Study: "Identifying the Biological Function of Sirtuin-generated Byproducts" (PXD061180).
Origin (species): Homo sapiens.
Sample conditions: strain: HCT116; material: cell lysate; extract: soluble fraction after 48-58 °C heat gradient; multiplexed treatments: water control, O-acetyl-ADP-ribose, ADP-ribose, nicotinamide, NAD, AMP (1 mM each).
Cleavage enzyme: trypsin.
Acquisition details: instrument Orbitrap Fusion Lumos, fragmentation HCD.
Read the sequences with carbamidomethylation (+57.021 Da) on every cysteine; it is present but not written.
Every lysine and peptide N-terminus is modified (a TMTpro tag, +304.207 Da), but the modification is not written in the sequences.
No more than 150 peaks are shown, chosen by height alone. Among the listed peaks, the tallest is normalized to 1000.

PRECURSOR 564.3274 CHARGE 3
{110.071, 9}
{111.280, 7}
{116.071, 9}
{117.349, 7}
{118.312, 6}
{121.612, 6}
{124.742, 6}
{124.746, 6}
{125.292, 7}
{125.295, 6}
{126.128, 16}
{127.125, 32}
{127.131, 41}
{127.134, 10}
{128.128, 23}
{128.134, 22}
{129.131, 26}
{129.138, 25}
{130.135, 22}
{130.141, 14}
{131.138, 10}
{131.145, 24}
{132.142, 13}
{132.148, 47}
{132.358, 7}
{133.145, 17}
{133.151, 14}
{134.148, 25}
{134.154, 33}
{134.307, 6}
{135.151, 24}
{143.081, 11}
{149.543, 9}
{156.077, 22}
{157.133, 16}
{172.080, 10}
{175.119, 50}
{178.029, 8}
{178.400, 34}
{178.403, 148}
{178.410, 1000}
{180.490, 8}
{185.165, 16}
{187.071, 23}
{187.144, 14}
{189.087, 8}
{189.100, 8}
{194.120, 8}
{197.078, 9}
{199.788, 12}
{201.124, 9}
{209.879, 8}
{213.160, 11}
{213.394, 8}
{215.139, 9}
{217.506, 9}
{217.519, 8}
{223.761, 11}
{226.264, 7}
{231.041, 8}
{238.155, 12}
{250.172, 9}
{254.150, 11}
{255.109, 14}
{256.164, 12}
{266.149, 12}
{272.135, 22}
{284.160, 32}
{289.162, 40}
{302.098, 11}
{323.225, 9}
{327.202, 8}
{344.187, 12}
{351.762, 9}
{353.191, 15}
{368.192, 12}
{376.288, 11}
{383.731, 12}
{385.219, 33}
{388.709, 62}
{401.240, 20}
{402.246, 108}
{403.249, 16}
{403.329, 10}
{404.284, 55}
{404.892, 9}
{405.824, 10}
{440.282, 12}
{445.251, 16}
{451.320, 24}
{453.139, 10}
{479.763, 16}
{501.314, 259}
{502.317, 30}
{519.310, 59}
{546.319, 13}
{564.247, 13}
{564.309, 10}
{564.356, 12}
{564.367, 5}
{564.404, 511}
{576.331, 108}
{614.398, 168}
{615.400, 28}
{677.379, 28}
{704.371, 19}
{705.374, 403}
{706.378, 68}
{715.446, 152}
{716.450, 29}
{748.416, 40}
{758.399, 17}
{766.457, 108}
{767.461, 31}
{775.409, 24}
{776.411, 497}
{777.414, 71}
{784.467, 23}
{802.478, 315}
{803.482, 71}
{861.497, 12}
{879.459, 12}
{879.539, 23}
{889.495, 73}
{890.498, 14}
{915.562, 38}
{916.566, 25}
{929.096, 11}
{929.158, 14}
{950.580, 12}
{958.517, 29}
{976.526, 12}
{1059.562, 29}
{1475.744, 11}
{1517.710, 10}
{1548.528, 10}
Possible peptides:
1) VDGEALSTLVLNR (high)
Mods: only the fixed ones
Error: +1.1 ppm
Share of listed intensity explained: 57%
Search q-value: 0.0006
Protein: 60 kDa heat shock protein, mitochondrial (HSPD1, P10809)
Residues: 278-290
Peptide ends: one end was not made by the enzyme
Assignments:
175.119 → y(1)
289.162 → y(2)
402.246 → y(3)
501.314 → y(4)
614.398 → y(5)
715.446 → y(6)
802.478 → y(7)
915.562 → y(8)
404.284 → b(1)
519.310 → b(2)
576.331 → b(3)
705.374 → b(4)
776.411 → b(5)
889.495 → b(6)
976.526 → b(7)
272.135 → y(2)-NH3
385.219 → y(3)-NH3
784.467 → y(7)-H2O
758.399 → b(5)-H2O
958.517 → b(7)-H2O
1059.562 → b(8)-H2O
376.288 → a(1)
677.379 → a(4)
748.416 → a(5)
861.497 → a(6)
185.165 → internal LV-CO
187.071 → internal GE
187.144 → internal TL-CO
189.087 → internal ST
201.124 → internal LS
213.160 → internal LV
215.139 → internal TL
302.098 → internal DGE
327.202 → internal VLN
401.240 → internal STLV
126.128 → reporter ion
127.125 → reporter ion
127.131 → reporter ion
127.134 → reporter ion
128.128 → reporter ion
128.134 → reporter ion
129.131 → reporter ion
129.138 → reporter ion
130.135 → reporter ion
130.141 → reporter ion
131.138 → reporter ion
131.145 → reporter ion
132.142 → reporter ion
132.148 → reporter ion
133.145 → reporter ion
133.151 → reporter ion
134.148 → reporter ion
134.154 → reporter ion
135.151 → reporter ion
403.249 → y(3) iso1
502.317 → y(4) iso1
615.400 → y(5) iso1
706.378 → b(4) iso1
716.450 → y(6) iso1
777.414 → b(5) iso1
803.482 → y(7) iso1
890.498 → b(6) iso1
916.566 → y(8) iso1